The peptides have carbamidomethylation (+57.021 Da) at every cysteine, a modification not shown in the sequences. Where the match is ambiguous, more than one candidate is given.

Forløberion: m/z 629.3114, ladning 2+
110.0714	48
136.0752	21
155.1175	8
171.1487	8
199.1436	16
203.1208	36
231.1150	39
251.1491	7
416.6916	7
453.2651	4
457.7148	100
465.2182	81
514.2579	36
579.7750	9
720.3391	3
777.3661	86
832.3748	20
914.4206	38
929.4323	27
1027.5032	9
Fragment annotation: 720.3391 y6; 777.3661 y7; 914.4206 y8; 457.7148 y8^2; 1027.5032 y9; 514.2579 y9^2; 579.7750 y10^2; 231.1150 b2; 203.1208 a2; 251.1491 internal LH; 110.0714 immonium H
Sequences that fit:
1. VMLHGCTLGNR [confident, 99%]
PTMs: only the fixed ones | Precursor mass error: -2.8 ppm | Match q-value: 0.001 | Source protein: Gamma carbonic anhydrase family protein (yrdA, Q88RN4) | Residues: 91-101 | Observed mass: 1256.608 Da | Residues the ladder does not order: C6-R11

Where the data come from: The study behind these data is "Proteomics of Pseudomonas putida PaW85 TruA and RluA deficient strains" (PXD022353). Biological source: Pseudomonas putida KT2440. Protease: trypsin. Instrument | LTQ Orbitrap XL.